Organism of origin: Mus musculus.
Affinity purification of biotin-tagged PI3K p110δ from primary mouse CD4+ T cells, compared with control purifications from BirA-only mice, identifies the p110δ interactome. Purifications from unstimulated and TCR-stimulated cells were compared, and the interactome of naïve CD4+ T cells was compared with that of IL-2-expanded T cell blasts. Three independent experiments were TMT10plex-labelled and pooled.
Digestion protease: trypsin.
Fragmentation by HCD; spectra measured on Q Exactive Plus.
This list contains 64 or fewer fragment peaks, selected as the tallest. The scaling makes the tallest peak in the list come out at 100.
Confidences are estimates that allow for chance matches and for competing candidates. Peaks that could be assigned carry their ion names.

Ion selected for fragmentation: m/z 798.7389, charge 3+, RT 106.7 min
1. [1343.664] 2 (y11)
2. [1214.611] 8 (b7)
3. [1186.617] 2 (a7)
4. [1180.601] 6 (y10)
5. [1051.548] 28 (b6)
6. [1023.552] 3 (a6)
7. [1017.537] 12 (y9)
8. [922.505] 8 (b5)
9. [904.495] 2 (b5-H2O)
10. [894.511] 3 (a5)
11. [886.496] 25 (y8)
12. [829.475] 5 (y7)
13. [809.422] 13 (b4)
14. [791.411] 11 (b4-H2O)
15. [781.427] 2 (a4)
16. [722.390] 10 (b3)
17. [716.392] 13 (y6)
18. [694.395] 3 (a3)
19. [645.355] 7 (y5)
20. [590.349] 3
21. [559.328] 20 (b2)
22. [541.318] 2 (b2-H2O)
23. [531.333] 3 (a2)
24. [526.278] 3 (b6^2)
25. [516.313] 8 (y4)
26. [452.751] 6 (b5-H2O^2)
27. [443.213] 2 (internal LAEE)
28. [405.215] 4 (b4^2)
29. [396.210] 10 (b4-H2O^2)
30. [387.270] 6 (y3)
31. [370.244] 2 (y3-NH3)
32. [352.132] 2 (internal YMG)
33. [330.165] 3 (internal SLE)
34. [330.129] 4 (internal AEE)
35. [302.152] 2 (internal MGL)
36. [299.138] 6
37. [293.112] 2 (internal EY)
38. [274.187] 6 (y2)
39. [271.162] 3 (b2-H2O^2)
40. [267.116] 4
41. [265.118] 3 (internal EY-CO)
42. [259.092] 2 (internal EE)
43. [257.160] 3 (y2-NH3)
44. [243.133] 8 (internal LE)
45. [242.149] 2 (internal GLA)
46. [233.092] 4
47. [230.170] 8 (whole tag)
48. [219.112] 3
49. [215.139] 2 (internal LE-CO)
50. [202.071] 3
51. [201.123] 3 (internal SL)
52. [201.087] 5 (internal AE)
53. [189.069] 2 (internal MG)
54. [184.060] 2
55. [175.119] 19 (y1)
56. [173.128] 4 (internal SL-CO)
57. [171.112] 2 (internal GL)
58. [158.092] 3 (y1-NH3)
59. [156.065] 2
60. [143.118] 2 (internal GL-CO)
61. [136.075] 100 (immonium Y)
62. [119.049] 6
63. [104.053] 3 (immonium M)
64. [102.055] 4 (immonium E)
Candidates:
* (+229.16)-TK(+100.02)YSLEYYMGLAEELVR | 90%
Formula: C106[13C]4H169N22[15N]O34S
Explained intensity: 93%
Bond coverage: 15 of 16
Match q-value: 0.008
Neutral mass: 2393.195 Da